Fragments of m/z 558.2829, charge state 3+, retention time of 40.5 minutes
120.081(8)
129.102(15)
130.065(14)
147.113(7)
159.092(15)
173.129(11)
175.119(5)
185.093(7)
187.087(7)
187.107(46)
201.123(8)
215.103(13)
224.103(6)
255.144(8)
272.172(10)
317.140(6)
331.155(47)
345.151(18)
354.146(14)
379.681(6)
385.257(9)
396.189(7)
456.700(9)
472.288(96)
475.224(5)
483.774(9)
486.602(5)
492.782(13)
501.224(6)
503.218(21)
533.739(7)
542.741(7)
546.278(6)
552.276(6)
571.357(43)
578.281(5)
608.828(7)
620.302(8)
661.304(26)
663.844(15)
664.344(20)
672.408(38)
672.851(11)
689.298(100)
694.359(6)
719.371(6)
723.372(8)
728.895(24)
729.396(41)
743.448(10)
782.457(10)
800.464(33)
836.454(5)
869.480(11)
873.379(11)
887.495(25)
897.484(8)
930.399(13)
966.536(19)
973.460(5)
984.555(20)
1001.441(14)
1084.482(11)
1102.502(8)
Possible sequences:
#1 RC[Carbamidomethyl]WWPSGATVSLPR (firm, 99%)
Calculated monoisotopic mass: 1671.8304 Da
Explained intensity: 69%
Cleavages seen: 12 of 13
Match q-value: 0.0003
Precursor neutral mass: 1671.827 Da
Annotation: 175.119 (y1), 272.172 (y2), 385.257 (y3), 472.288 (y4), 571.357 (y5), 672.408 (y6), 743.448 (y7), 800.464 (y8), 887.495 (y9), 984.555 (y10), 492.782 (y10++), 317.140 (b2), 503.218 (b3), 689.298 (b4), 345.151 (b4++), 873.379 (b6), 930.399 (b7), 1001.441 (b8), 501.224 (b8++), 1102.502 (b9), 255.144 (y2-NH3), 782.457 (y8-H2O), 869.480 (y9-H2O), 966.536 (y10-H2O), 483.774 (y10-H2O++), 456.700 (b7-H2O++), 1084.482 (b9-H2O), 542.741 (b9-H2O++), 475.224 (a3), 661.304 (a4), 973.460 (a8), 552.276 (precursor-H2O+++), 173.129 (internal TV-CO), 185.093 (internal PS), 187.107 (internal VS), 201.123 (internal TV), 159.092 (Imm-W)

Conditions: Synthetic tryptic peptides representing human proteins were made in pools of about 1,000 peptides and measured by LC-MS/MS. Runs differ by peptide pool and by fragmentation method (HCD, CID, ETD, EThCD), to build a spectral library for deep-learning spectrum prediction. Sample conditions: run type: standard; material: synthetic tryptic peptide pool. MS2 spectra: HCD, acquired on Orbitrap Fusion ETD. Sample: chemically synthesised peptides.